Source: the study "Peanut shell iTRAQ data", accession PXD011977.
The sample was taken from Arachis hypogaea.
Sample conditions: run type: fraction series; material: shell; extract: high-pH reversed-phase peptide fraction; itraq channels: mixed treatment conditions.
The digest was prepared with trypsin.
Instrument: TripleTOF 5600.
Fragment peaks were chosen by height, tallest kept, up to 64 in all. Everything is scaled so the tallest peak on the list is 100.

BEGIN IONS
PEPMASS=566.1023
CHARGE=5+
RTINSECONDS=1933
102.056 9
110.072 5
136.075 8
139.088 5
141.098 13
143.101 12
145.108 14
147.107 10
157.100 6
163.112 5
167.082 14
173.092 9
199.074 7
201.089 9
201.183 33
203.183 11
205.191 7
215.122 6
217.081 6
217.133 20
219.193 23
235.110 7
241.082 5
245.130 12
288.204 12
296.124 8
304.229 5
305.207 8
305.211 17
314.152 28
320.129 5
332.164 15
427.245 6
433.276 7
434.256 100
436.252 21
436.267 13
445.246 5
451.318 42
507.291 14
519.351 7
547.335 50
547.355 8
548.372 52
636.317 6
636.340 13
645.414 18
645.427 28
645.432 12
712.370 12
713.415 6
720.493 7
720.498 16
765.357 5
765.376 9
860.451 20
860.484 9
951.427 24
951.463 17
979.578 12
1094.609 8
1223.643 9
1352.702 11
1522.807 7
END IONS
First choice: (+304.21)-ELPSEPFSLVAEEDSGDLRK(+304.21)
Match probability: 0.99
Next best: -
Modified residues: an iTRAQ 8-plex tag on the N-terminus and an iTRAQ 8-plex tag on K20
Chemical formula: C110[13C]14H200N30[15N]2O42
Theoretical neutral mass: 2825.4908 Da
Share of listed intensity explained: 36%
Bonds covered: 11 of 19
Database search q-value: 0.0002
Source protein: 3'(2'),5'-bisphosphate nucleotidase (Ahy_B03g062042, A0A444ZSZ3)
Residues: 129-148
Measured neutral mass: 2825.475 Da
What each peak is: 451.318: y1, 720.498: y3, 979.578: y6, 1094.609: y7, 1223.643: y8, 1352.702: y9, 712.370: y10²⁺, 1522.807: y11, 434.256: b1, 547.335: b2, 860.451: b5, 713.415: b4-H2O, 519.351: a2, 445.246: internal-PFSL, 102.056: Imm-E, 305.211: tag ion